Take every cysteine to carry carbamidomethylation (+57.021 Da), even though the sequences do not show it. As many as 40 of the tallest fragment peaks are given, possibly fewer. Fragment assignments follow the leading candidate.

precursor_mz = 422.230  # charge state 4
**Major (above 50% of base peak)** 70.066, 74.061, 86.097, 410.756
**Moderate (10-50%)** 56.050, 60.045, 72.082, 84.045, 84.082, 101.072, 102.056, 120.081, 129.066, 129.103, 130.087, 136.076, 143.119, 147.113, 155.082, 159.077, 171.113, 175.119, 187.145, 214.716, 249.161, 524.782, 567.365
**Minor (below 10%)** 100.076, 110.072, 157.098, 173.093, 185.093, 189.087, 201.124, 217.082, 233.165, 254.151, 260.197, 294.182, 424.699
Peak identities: y1+ 147.113, y1++ 74.061, y2+ 260.197, y5+ 567.365, y8++ 410.756, b2+ 129.066, y1-H2O+ 129.103, y1-NH3+ 130.087, b8-H2O++ 424.699, a2+ 101.072, internal VA-CO 143.119, internal PG 155.082, internal GV 157.098, internal VA 171.113, internal PGV 254.151, S immonium 60.045, P immonium 70.066, V immonium 72.082, E-H2O immonium 84.045, K-NH3 immonium 84.082, L/I immonium 86.097, E immonium 102.056, H immonium 110.072, Y immonium 136.076
Sequences that fit:
#1 AGSRYETTPGVAHVLK (90%)
Molecular formula: C74H120N22O23 | Monoisotopic mass: 1684.8897 Da | Protein match: Cytochrome b-c1 complex subunit 2, mitochondrial (QCR2, J9VPD8) | Species: Cryptococcus neoformans | Observed mass: 1684.891 Da | Residues the ladder does not order: A1-G2, S3-T8, P9-V11, A12-V14

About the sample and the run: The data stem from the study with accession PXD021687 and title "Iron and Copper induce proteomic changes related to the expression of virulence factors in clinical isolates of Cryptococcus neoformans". Origin (species): Cryptococcus neoformans VNI. Recorded for this sample: strain: clinical isolate 2807 (VNI); material: cytoplasmic protein extract of yeast cells; medium: minimal medium. The proteins had been digested by trypsin. Spectrometer: Q Exactive HF.